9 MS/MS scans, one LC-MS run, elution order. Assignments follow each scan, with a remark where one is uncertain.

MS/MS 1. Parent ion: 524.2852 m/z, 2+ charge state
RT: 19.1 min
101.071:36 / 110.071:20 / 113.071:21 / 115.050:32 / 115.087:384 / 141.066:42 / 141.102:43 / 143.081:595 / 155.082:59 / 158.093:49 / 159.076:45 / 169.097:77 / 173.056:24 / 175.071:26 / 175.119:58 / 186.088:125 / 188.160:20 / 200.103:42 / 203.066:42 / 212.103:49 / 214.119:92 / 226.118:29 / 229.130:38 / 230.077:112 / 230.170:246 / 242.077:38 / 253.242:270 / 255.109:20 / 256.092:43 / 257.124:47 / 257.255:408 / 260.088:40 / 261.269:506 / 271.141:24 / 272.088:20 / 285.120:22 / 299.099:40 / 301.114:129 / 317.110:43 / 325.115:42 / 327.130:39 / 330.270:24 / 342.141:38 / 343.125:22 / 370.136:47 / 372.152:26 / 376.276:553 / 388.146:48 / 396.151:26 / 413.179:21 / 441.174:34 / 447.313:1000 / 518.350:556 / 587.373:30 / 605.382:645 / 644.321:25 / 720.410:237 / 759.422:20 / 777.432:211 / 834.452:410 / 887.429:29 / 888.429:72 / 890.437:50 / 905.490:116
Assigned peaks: y1 (376.276); y2 (447.313); y3 (518.350); y4 (605.382); y5 (720.410); y6 (777.432); y7 (834.452); y8 (905.490); b2 (143.081); b3 (214.119); b4 (271.141); y4-H2O (587.373); y6-H2O (759.422); a2 (115.087); int GG (115.050); int SA-H2O (141.066); int SA (159.076); int GD (173.056); int DS-CO (175.071); int AGG (186.088); int AAG (200.103); int DS (203.066); int GGD (230.077); int GDS-H2O (242.077); int AAGG (257.124); int GDS (260.088); int AGGD (301.114); int GGDS (317.110); whole tag (230.170)
Peptide candidates:
  AAAGGDSAAK[TMT6plex] [very high, 99%]

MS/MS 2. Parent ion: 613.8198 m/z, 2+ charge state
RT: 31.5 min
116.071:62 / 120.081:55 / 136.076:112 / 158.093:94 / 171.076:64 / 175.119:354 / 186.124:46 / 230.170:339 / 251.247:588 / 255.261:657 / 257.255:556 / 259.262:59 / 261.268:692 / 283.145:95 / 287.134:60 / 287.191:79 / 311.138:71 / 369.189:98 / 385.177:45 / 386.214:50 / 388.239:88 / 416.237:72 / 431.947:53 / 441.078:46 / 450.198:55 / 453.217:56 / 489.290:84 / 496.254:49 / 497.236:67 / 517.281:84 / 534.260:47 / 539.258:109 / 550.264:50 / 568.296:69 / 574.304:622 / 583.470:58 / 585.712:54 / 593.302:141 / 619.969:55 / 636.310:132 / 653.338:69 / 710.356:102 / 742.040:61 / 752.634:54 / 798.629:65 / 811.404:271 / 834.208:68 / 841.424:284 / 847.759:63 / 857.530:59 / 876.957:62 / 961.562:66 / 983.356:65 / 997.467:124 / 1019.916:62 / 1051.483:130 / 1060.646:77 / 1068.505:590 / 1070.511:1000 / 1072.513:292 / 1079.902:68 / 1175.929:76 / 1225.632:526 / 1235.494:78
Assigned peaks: y1 (175.119); y4 (386.214); y7 (653.338); y8 (710.356); y9 (811.404); b1 (287.191); b2 (416.237); b3 (517.281); b4 (574.304); b7 (841.424); y1-NH3 (158.093); y4-NH3 (369.189); y6-NH3 (539.258); y7-NH3 (636.310); a2 (388.239); a3 (489.290); whole tag (230.170)
Peptide candidates:
  [TMT6plex]-GETGPP[Oxidation]GPGGR [moderate, 75%]
  none of these [very low, 25%]

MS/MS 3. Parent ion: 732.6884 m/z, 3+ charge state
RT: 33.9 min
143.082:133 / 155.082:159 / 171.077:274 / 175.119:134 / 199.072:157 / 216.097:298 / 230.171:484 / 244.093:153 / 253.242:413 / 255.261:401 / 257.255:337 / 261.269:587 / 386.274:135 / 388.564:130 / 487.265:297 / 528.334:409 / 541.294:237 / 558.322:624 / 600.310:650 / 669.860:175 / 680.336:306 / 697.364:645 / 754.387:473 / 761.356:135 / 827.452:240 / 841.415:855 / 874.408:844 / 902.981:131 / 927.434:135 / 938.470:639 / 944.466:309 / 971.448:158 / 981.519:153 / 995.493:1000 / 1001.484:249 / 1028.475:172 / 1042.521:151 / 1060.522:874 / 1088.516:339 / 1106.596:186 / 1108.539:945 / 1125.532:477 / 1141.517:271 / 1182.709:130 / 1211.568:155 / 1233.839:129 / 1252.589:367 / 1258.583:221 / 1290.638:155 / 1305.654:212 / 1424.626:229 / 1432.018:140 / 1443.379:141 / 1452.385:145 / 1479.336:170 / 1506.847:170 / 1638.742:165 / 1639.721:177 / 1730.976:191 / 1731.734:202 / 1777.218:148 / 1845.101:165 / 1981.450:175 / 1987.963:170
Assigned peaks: y1 (175.119); y5 (487.265); y6 (600.310); y7 (697.364); y8 (754.387); y9 (841.415); y10 (938.470); y11 (995.493); y12 (1108.539); y14 (1252.589); y18 (1638.742); b1 (386.274); b3 (558.322); b7 (944.466); b8 (1001.484); b9 (1088.516); b11 (1258.583); y7-NH3 (680.336); b3-NH3 (541.294); b7-NH3 (927.434); a9 (1060.522); int P[Oxidation]G-CO (143.082); int GP (155.082); int P[Oxidation]G (171.077); whole tag (230.171)
Peptide candidates:
  [TMT6plex]-RGDP[Oxidation]GTDGSP[Oxidation]GPSGPP[Oxidation]GPTGR [moderate, 70%]
  none of these [very low, 30%]

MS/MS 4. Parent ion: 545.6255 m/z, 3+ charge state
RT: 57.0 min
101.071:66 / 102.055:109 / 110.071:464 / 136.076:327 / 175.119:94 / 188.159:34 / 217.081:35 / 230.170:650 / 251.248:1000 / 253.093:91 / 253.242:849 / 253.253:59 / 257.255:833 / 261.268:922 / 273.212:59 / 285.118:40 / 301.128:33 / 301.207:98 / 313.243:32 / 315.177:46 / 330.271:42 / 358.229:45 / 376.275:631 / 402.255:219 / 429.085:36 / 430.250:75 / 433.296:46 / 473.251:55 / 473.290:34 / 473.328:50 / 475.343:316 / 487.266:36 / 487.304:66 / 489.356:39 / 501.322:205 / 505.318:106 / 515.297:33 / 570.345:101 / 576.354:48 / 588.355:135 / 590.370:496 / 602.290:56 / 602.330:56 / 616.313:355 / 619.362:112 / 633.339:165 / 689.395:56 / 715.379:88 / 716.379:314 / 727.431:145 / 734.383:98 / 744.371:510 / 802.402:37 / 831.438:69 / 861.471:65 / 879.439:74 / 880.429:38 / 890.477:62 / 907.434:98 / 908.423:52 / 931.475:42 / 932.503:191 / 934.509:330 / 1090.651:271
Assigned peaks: y1 (376.275); y2 (475.343); y3 (590.370); y4 (727.431); b1 (301.207); b2 (430.250); b4 (616.313); b5 (744.371); b6 (907.434); a1 (273.212); a2 (402.255); a5 (716.379); a6 (879.439); Q immonium (101.071); E immonium (102.055); H immonium (110.071); Y immonium (136.076); whole tag (230.170)
Peptide candidates:
  [TMT6plex]-AEDAQYHDVK[TMT6plex] at M+1 [very high, 99%]

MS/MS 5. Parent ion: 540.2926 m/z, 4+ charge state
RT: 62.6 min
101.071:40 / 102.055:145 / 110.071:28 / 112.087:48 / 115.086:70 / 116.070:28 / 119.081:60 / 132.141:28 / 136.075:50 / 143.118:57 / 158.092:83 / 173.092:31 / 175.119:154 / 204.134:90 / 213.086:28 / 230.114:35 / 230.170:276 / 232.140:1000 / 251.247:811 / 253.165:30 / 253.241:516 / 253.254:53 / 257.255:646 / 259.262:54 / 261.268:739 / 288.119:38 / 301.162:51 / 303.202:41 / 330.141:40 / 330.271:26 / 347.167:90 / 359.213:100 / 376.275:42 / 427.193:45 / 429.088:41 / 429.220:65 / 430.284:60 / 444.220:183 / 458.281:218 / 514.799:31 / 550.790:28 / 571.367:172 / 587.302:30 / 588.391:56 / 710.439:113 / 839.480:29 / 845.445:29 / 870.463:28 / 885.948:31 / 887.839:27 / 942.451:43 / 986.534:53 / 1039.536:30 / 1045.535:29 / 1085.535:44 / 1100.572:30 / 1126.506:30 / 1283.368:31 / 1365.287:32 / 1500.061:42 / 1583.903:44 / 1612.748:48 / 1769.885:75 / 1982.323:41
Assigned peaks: y1 (175.119); y2 (232.140); y3 (347.167); y4 (444.220); y8++ (587.302); b1 (359.213); b2 (458.281); b3 (571.367); b7 (1100.572); b7++ (550.790); y1-NH3 (158.092); y3-NH3 (330.141); y4-NH3 (427.193); b4-NH3 (710.439); b5-NH3 (839.480); a2 (430.284); Q immonium (101.071); E immonium (102.055); R-NH3 immonium (112.087); whole tag (230.170)
Peptide candidates:
  [TMT6plex]-EVLREEDEK[TMT6plex]QPN[Deamidated]GR [very high, 99%]

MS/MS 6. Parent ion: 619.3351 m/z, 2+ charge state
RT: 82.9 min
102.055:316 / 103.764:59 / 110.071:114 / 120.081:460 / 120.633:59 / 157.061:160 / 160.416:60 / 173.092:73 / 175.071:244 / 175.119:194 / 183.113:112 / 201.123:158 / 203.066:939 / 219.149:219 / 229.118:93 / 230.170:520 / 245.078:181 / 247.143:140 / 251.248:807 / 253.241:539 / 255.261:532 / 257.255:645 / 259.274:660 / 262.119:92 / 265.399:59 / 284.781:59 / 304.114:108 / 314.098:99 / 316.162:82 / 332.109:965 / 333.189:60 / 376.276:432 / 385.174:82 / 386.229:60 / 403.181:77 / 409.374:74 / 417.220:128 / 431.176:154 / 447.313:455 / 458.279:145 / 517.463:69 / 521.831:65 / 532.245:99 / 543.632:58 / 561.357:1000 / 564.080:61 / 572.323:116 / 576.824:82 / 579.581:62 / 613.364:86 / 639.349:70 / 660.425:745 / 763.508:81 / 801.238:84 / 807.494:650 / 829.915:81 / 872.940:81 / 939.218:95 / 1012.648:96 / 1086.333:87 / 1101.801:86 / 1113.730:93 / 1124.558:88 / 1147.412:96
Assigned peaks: y1 (376.276); y2 (447.313); y3 (561.357); y4 (660.425); y5 (807.494); b2 (203.066); b3 (332.109); b4 (431.176); b3-H2O (314.098); a2 (175.071); a3 (304.114); a4 (403.181); int EV-CO (201.123); int VF-CO (219.149); int EV (229.118); int DE (245.078); int VF (247.143); E immonium (102.055); F immonium (120.081); whole tag (230.170)
Peptide candidates:
  SDEVFVNAK[TMT6plex] [very high, 99%]

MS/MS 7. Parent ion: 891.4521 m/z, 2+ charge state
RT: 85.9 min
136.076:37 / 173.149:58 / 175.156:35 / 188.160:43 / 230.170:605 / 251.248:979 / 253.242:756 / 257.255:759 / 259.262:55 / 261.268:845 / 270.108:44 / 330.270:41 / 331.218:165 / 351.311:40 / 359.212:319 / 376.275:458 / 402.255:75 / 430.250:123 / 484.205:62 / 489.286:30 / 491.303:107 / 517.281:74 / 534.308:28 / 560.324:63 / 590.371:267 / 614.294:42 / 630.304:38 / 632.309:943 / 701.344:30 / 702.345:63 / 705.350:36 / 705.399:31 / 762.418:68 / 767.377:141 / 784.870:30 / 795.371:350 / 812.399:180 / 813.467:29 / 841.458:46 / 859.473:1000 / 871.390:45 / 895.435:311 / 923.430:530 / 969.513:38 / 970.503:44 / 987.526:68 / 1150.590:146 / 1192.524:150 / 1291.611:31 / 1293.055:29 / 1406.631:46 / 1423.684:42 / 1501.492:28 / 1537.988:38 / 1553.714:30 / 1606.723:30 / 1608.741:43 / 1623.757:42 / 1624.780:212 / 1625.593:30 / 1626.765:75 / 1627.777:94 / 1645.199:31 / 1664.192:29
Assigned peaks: y1 (376.275); y2 (491.303); y3 (590.371); y4 (705.399); y5 (762.418); y6 (859.473); y7 (987.526); y8 (1150.590); y11 (1423.684); b1 (359.212); b2 (430.250); b3 (517.281); b4 (632.309); b5 (795.371); b6 (923.430); b9 (1192.524); b11 (1406.631); y6-H2O (841.458); y7-H2O (969.513); y7-NH3 (970.503); b4-H2O (614.294); a1 (331.218); a2 (402.255); a3 (489.286); a5 (767.377); a6 (895.435); int PGD (270.108); int PGDVD (484.205); Y immonium (136.076); whole tag (230.170)
Peptide candidates:
  [TMT6plex]-EASDYQPGDVDK[TMT6plex] [very high, 99%]

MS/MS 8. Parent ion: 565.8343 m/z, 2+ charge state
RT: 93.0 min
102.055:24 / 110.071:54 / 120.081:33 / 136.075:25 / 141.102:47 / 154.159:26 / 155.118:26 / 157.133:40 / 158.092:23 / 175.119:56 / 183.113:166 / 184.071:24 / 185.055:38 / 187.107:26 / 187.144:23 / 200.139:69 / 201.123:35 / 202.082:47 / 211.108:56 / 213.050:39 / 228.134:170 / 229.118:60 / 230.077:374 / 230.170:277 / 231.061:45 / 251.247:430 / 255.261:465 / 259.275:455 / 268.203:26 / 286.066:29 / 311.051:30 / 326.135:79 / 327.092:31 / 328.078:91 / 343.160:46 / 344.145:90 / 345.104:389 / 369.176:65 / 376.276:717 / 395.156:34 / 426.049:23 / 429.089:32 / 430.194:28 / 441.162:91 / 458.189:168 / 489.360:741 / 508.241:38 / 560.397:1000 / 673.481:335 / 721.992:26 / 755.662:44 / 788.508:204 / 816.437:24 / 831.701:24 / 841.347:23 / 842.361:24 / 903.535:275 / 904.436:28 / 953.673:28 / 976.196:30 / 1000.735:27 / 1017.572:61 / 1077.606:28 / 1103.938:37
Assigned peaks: y1 (376.276); y2 (489.360); y3 (560.397); y4 (673.481); y5 (788.508); y6 (903.535); y7 (1017.572); b2 (228.134); b3 (343.160); b4 (458.189); b2-NH3 (211.108); b3-NH3 (326.135); b4-NH3 (441.162); a2 (200.139); a4 (430.194); int DL-CO (201.123); int ND-CO (202.082); int DL (229.118); int ND (230.077); int DD (231.061); int DDL (344.145); int NDD (345.104); whole tag (230.170)
Peptide candidates:
  INDDLALK[TMT6plex] [very high, 99%]

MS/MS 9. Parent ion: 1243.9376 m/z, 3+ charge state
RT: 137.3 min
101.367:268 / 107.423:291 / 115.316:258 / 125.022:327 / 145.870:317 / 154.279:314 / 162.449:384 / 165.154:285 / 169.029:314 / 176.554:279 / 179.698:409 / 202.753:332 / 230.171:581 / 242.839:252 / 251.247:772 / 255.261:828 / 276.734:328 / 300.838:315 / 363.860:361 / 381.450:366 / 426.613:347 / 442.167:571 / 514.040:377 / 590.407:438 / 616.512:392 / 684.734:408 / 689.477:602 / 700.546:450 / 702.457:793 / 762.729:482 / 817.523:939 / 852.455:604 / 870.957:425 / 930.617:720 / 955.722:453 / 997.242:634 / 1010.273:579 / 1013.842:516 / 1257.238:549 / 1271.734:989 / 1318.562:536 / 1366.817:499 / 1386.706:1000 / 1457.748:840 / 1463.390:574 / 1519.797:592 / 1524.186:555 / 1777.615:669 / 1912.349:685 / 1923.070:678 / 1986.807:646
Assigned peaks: y3 (590.407); y4 (689.477); y5 (817.523); y6 (930.617); y9 (1271.734); b2 (702.457); b8 (1386.706); b9 (1457.748); whole tag (230.171)
Peptide candidates:
  [TMT6plex]-K[TMT6plex]DPEVEDDAPADDDEDDEPEDIQVTIK[TMT6plex] [high, 90%]

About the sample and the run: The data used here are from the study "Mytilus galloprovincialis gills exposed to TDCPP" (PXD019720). The sample derives from Mytilus galloprovincialis. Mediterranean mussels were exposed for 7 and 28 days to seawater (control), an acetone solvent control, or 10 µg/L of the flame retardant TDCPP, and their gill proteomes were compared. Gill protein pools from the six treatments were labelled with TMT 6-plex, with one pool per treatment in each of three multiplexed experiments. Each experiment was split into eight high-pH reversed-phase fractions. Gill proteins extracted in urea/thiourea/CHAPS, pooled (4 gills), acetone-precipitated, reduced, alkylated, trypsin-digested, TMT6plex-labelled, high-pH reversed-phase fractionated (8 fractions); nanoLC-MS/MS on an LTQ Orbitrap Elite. Experimental condition: run type: fraction series; material: gills; mixed conditions: control, solvent control (acetone) and TDCPP 10 µg/L at 7 and 28 days; extract: high pH reversed-phase peptide fraction; fraction: fraction 1. Protein digestion was performed with trypsin. These spectra were measured on LTQ Orbitrap Elite.